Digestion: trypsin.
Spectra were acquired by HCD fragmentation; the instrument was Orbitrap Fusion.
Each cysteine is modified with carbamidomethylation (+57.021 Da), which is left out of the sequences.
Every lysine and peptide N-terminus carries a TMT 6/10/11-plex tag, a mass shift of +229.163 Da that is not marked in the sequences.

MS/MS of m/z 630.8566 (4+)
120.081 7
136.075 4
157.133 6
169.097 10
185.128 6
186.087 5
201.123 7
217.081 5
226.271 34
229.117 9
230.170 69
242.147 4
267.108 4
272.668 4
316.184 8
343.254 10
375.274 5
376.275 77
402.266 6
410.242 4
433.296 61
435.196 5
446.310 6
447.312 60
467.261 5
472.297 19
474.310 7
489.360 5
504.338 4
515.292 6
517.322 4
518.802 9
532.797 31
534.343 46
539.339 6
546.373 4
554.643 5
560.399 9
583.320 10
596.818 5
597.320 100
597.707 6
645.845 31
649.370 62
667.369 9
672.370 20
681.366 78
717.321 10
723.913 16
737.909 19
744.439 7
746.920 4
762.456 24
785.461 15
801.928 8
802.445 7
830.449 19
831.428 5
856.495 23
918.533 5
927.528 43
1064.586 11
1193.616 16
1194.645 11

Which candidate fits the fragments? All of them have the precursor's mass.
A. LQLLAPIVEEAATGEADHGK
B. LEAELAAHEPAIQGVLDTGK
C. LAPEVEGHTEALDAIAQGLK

LEAELAAHEPAIQGVLDTGK, listed as B.

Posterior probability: 0.99
Matched peaks:
  157.133 LA-CO internal
  169.097 PA internal
  185.128 LA internal
  186.087 QG internal
  201.123 LD-CO internal
  217.081 DT internal
  229.117 LD internal
  230.170 cleaved tag
  242.147 IQ internal
  267.108 HE internal
  316.184 y4-H2O²⁺
  343.254 b1
  376.275 y1
  433.296 y2
  435.196 AHEP internal
  467.261 PAIQG internal
  472.297 b2
  515.292 y8-NH3²⁺
  517.322 y3-NH3
  532.797 b8²⁺
  534.343 y3
  597.320 b9²⁺
  645.845 b10²⁺
  649.370 y4
  672.370 b4
  681.366 b11²⁺
  737.909 b12²⁺
  744.439 y5-H2O
  762.456 y5
  785.461 b5
  801.928 b13²⁺
  830.449 b14²⁺
  856.495 b6
  918.533 y7
  927.528 b7
  1064.586 b8
  1193.616 b9